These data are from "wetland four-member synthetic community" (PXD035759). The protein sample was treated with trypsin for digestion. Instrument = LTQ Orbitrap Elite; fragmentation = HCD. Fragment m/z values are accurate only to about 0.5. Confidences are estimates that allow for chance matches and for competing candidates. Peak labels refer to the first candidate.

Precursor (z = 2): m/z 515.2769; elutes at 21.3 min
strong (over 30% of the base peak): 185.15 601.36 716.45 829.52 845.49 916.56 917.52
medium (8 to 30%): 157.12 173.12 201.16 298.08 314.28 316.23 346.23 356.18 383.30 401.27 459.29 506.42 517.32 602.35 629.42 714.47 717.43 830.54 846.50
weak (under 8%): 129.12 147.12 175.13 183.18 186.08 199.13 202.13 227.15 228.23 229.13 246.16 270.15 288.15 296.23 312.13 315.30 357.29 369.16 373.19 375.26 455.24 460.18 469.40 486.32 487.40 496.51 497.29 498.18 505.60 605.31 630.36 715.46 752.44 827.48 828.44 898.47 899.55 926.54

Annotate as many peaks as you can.
- y(1) +K, 147.12
- y(2) +V, 246.16
- y(3) +E, 375.26
- y(5) +PE, 601.36
- y(6) +L, 714.47
- y(7) +D, 829.52
- y(8) +S, 916.56
- b(2) +IS, 201.16
- b(3) +D, 316.23
- y(1)-H2O, 129.12
- y(2)-NH3, 229.13
- y(4)-H2O, 486.32
- y(8)-H2O, 898.47
- b(2)-H2O, 183.18
- b(3)-H2O, 298.08
- a(2), 173.12
- a(3), 288.15
- a(4), 401.27
- parent-H2O^2, 506.42
- y(5) iso1, 602.35
- y(6) iso1, 715.46
- y(7) iso1, 830.54
- y(8) iso1, 917.52

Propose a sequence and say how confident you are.
ISDLPEEVK (high)

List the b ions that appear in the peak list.
b2 and b3.

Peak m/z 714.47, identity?
You are looking at y(6) at m/z 714.47, which corresponds to the last 6 residues (LPEEVK), charge 1+.

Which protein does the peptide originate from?
Peptidase M16 domain protein (Ccel_2447, B8I611, Ruminiclostridium cellulolyticum), residues 555 to 563.